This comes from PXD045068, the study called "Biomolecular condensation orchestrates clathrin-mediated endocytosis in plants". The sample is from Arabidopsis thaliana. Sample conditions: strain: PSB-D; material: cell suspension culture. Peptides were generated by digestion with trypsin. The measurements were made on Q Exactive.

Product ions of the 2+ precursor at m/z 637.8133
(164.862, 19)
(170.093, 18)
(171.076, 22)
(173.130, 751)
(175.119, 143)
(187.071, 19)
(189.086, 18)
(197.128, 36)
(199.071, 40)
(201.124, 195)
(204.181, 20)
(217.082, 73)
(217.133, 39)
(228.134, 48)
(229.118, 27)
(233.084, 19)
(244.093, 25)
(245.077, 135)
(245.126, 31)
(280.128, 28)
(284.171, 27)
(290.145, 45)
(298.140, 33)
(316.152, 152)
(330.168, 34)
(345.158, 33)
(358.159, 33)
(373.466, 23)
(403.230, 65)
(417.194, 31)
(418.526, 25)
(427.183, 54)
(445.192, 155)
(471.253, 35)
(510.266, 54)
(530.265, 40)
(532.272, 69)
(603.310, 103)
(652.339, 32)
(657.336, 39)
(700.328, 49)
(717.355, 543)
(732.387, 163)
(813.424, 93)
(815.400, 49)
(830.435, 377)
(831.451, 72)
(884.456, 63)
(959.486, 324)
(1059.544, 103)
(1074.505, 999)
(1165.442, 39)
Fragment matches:
175.119	y1 +R
290.145	y2 +D
403.230	y3 +L
532.272	y4 +E
603.310	y5 +A
717.355	y6 +N
830.435	y7 +I
959.486	y8 +E
1074.505	y9 +D
201.124	b2 +SI
316.152	b3 +D
445.192	b4 +E
700.328	y6-NH3
298.140	b3-H2O
427.183	b4-H2O
173.130	a2
217.082	int. DE-CO
228.134	int. IN
229.118	int. ID
245.077	int. DE
358.159	int. IDE
Best hit: SIDEINAELDR
Probability correct: 99%
Mods: none
Share of listed intensity explained: 77%
Source protein: Phragmoplastin DRP1C (DRP1C, Q8LF21)
Stretches of unproven order: S1-I2